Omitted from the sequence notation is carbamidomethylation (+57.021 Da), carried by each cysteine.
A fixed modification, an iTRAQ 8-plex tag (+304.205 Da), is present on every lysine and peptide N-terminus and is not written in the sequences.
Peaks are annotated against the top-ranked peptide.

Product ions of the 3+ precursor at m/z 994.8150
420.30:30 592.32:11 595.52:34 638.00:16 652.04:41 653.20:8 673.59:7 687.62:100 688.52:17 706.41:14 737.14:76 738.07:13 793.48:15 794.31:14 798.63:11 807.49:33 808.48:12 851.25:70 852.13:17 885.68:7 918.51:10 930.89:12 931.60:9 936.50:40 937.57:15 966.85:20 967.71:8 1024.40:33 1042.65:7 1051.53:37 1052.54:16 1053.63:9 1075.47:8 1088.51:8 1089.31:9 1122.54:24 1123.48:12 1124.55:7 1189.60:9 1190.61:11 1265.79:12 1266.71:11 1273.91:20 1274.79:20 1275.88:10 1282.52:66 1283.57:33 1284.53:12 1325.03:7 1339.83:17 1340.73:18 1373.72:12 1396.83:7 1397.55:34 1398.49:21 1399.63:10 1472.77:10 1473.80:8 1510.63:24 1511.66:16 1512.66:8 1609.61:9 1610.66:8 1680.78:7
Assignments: y5 = 592.32, y6 +N = 706.41, y7 +T = 807.49, y8 +E = 936.50, y9 +D = 1051.53, y10 +A = 1122.54, y11 +C = 1282.52, y12 +D = 1397.55, y13 +L = 1510.63, y14 +V = 1609.61, y15 +A = 1680.78, b1 +D = 420.30, b7 = 1189.60, b7++ = 595.52, b8++ +L = 652.04, b9 +A = 1373.72, b9++ = 687.62, b10 +V = 1472.77, b10++ = 737.14, b11++ +L = 793.48, b12++ +D = 851.25, b13++ +C = 930.89, b14++ +A = 966.85, b15++ +D = 1024.40, b16++ +E = 1088.51, b21++ = 1325.03, y8-H2O = 918.51, y7 isotope = 808.48, y8 isotope = 937.57, y9 isotope = 1052.54, y10 isotope = 1123.48, y11 isotope = 1283.57, y12 isotope = 1398.49, b10 isotope = 1473.80, y13 isotope = 1511.66, y14 isotope = 1610.66
Putative peptide: DW(+31.99)RPALNLAVLDCADETNSAVCR
Match probability: 0.85
Modifications: dioxidation on W2
Formula: C117[13C]7H200N37[15N]O43S2
Theoretical neutral mass: 2981.4278 Da
Precursor mass error: -1.6 ppm
Share of listed intensity explained: 74%
From protein: Sulfhydryl oxidase 1 (Qsox1, Q6IUU3)
Precursor neutral mass: 2981.423 Da
Stretches of unproven order: W2-N7, S19-V21, C22-R23

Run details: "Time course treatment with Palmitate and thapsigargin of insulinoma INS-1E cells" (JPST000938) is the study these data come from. The biological source of the sample is Rattus rattus. Experimental condition: material: INS-1E insulinoma cells; strain: INS-1E. Proteolytic enzyme: trypsin. Instrument: LTQ Orbitrap Velos; fragmentation: CID. Fragment masses are of low resolution, good to about 0.5 m/z.